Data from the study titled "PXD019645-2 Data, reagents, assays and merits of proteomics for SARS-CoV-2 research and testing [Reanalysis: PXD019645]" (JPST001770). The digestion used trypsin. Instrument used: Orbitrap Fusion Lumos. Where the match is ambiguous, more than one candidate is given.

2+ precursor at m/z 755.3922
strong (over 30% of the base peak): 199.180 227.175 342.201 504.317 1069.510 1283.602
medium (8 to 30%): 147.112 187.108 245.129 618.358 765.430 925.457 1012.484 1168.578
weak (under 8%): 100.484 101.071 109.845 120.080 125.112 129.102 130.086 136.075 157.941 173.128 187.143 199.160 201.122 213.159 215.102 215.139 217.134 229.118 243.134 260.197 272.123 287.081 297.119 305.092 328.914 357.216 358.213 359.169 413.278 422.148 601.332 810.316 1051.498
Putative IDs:
1) LLDVGSC(cam)FNPFLK	firm
Mods: carbamidomethylation on C7; Calculated monoisotopic mass: 1508.7697 Da; Bond coverage: 10 of 12; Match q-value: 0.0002
Peak labels: 120.080 imm(F) | 129.102 y1-18 | 130.086 y1-17 | 147.112 y1 | 187.108 DV-28 internal | 199.180 a2 | 201.122 LD-28 internal | 215.102 DV internal | 217.134 PF-28 internal | 227.175 b2 | 229.118 LD internal | 245.129 PF internal | 260.197 y2 | 272.123 DVG internal | 287.081 GSC(cam)-18 internal | 305.092 GSC(cam) internal | 342.201 b3 | 358.213 PFL internal | 359.169 FNP internal | 422.148 C(cam)FN internal | 504.317 y4 | 601.332 y5-17 | 618.358 y5 | 765.430 y6 | 925.457 y7 | 1012.484 y8 | 1051.498 y9-18 | 1069.510 y9 | 1168.578 y10 | 1283.602 y11